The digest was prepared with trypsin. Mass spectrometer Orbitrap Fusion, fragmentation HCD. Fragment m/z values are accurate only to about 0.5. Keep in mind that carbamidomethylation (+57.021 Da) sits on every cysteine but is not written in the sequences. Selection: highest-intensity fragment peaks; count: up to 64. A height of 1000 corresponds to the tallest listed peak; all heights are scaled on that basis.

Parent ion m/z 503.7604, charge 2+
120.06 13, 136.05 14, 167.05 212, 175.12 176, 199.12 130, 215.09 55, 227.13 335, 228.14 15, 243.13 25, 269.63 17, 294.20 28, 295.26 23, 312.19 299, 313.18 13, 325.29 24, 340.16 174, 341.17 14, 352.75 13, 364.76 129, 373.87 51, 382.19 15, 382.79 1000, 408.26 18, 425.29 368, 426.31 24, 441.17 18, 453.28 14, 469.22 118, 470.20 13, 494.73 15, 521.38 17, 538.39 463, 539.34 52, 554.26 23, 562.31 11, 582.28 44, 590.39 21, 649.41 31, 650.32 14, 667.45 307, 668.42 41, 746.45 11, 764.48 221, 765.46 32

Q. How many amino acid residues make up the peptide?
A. 8 residues in total.

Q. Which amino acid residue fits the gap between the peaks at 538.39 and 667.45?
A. Observed difference: 129.06. Matching residue: glutamate (E). Residue mass: 129.04.

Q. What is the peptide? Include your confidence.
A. [-17.0265]-QMPELLHR - firm

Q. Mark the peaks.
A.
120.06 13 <none>, 136.05 14 <none>, 167.05 212 <none>, 175.12 176 <y1>, 199.12 130 <none>, 215.09 55 <a2>, 227.13 335 <none>, 228.14 15 <none>, 243.13 25 <b2>, 269.63 17 <none>, 294.20 28 <y2-H2O>, 295.26 23 <none>, 312.19 299 <y2 or a3>, 313.18 13 <none>, 325.29 24 <y5-H2O(2+)>, 340.16 174 <b3>, 341.17 14 <none>, 352.75 13 <none>, 364.76 129 <none>, 373.87 51 <y6-H2O(2+)>, 382.19 15 <none>, 382.79 1000 <y6(2+)>, 408.26 18 <none>, 425.29 368 <y3>, 426.31 24 <y3+i>, 441.17 18 <none>, 453.28 14 <none>, 469.22 118 <b4>, 470.20 13 <b4+i>, 494.73 15 <none>, 521.38 17 <none>, 538.39 463 <y4>, 539.34 52 <y4+i>, 554.26 23 <a5>, 562.31 11 <none>, 582.28 44 <b5>, 590.39 21 <none>, 649.41 31 <y5-H2O>, 650.32 14 <none>, 667.45 307 <y5>, 668.42 41 <y5+i>, 746.45 11 <none>, 764.48 221 <y6>, 765.46 32 <y6+i>